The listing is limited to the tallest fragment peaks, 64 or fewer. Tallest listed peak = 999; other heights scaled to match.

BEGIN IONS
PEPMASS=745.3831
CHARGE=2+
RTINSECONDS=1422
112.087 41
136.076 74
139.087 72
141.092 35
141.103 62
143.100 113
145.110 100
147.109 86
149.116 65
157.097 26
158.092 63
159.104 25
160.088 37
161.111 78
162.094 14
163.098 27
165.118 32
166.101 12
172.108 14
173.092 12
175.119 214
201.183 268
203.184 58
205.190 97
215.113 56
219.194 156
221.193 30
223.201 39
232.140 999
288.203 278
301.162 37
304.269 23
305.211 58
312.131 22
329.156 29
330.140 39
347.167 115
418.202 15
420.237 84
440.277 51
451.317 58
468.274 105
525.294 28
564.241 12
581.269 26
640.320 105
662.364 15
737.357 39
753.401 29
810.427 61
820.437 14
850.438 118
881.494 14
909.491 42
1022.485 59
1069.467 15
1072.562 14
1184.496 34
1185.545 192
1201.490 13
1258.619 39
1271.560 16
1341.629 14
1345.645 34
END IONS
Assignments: 232.140 (y2) | 175.119 (y1) | 850.438 (y8) | 347.167 (y3) | 640.320 (b3) | 468.274 (b1) | 136.076 (imm. Y) | 158.092 (y1-NH3) | 810.427 (b5) | 1022.485 (y10) | 305.211 (tag ion) | 215.113 (y2-NH3) | 440.277 (a1) | 909.491 (b6) | 112.087 (imm. R-NH3) | 737.357 (y7) | 330.140 (y3-NH3) | 1258.619 (b9) | 329.156 (y3-H2O) | 753.401 (b4) | 525.294 (b2) | 157.097 (internal-GV) | 581.269 (y5) | 418.202 (y4) | 881.494 (a6) | 1072.562 (b7) | 564.241 (y5-NH3)
Proposed peptides: {"[iTRAQ8plex]-YGDLGVYAN[Deamidated]GR": 0.99}
Calculated mass: 1488.7516 Da
Error: +0.1 ppm
Bond coverage: 10 of 10
Observed mass: 1488.752 Da

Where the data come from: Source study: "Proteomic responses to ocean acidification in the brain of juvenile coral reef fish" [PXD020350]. The sample analysed here came from Acanthochromis polyacanthus. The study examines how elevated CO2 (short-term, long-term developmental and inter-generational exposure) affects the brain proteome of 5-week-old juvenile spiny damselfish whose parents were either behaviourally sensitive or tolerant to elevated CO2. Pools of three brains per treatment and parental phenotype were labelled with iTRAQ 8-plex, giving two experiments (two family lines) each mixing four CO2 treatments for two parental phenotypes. Experimental condition: material: whole brain; time: juvenile, 5 weeks old; extract: protein, tryptic peptides, SCX fractionated; mixed channels: control and elevated CO2 (short-term, long-term, inter-generational) for sensitive and tolerant parental phenotypes. The proteins had been digested by trypsin. Spectra from Q Exactive HF.